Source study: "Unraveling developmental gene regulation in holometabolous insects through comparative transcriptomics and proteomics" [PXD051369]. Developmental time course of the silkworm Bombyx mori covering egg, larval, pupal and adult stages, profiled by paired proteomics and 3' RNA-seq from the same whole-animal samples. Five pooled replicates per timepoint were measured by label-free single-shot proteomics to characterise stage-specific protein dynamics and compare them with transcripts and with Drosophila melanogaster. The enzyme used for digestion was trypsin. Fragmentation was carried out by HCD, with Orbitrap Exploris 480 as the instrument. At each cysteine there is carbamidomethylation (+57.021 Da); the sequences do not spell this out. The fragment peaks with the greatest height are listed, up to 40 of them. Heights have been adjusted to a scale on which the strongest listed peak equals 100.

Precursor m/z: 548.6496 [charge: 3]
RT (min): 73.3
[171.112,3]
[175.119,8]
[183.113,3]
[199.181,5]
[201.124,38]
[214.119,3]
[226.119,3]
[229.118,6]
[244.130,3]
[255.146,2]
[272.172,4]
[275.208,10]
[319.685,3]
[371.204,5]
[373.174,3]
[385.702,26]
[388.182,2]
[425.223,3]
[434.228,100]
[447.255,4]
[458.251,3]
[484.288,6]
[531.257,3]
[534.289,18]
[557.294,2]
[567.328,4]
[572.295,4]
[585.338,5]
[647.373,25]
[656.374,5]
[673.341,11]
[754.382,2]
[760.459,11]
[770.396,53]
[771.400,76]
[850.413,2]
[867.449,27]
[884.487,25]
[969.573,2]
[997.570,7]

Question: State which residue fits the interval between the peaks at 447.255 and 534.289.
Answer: Spacing 87.034 -> serine (S), residue mass 87.032.

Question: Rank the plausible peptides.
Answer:
1. RVDITADIILSGDKK (very strong)

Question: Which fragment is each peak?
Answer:
183.113 → internal LS-H2O
201.124 → internal LS
244.130 → internal DK
275.208 → y2
319.685 → b6-H2O++
371.204 → b3
373.174 → internal LSGD
388.182 → internal SGDK
434.228 → b8-NH3++
447.255 → y4
484.288 → b4
534.289 → y5
567.328 → b5-H2O
585.338 → b5
647.373 → y6
656.374 → b6
754.382 → b7-NH3
760.459 → y7
771.400 → b7
884.487 → b8
969.573 → a9
997.570 → b9
Probably mixed in: DLPPTNWPR, 2+, precursor 548.28. Ions: y1 175.119, b2 229.118, y2 272.172, y3 458.251, y4 572.295, y5 673.341, y6 770.396, y7 867.449